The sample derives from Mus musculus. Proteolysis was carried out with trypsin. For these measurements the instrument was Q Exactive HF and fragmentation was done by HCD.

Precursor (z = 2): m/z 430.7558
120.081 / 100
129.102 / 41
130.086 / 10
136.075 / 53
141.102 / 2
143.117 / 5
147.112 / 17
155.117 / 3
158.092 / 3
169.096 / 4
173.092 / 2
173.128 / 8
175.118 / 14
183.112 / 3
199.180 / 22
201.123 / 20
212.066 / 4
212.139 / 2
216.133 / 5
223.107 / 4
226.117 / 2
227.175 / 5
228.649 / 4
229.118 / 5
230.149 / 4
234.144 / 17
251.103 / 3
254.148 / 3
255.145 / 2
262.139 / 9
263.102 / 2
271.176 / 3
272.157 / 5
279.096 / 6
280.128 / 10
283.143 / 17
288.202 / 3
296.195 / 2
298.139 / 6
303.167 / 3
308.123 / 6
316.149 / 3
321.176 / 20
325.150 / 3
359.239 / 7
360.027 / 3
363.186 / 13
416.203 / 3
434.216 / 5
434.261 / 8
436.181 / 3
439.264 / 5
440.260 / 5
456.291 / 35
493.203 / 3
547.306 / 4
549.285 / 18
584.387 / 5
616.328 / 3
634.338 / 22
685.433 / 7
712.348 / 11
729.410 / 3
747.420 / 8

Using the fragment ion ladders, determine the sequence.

Precursor record: m/z 430.7558 | charge 2+ | neutral mass 859.497 Da.

y ions in order from the C-terminus, measured from water plus a proton (19.018):
y1 147.112: +128.094 = K
y2 262.139: +115.027 = D
y3 363.186: +101.047 = T
y5 547.306: +184.120 = maybe A + L/I; order not shown
y6 634.338: +87.032 = S
y7 747.420: +113.082 = L/I
Mass difference, last y ion to MH+: 113.08 = L/I

Result: LLS{184.120}TDK, incomplete where a mass is shown. Read L as L or I.

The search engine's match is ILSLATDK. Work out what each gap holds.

LA weighs 184.121, for the gap of 184.120.
Whole peptide: calculated 859.501 Da, measured 859.497.

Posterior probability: 0.99
Fragment matches: 129.102 -> y1-H2O+, 634.338 -> y6+, 199.180 -> a2+, 147.112 -> y1+, 363.186 -> y3+, 130.086 -> y1-NH3+, 262.139 -> y2+, 747.420 -> y7+, 227.175 -> b2+, 547.306 -> y5+, 616.328 -> y6-H2O+, 729.410 -> y7-H2O+, 296.195 -> b3-H2O+
Further peaks fit a co-eluting peptide: FYDLSSK, 2+, precursor 430.21. Ions: 234.144 -> y2+, 321.176 -> y3+, 434.261 -> y4+, 549.285 -> y5+, 712.348 -> y6+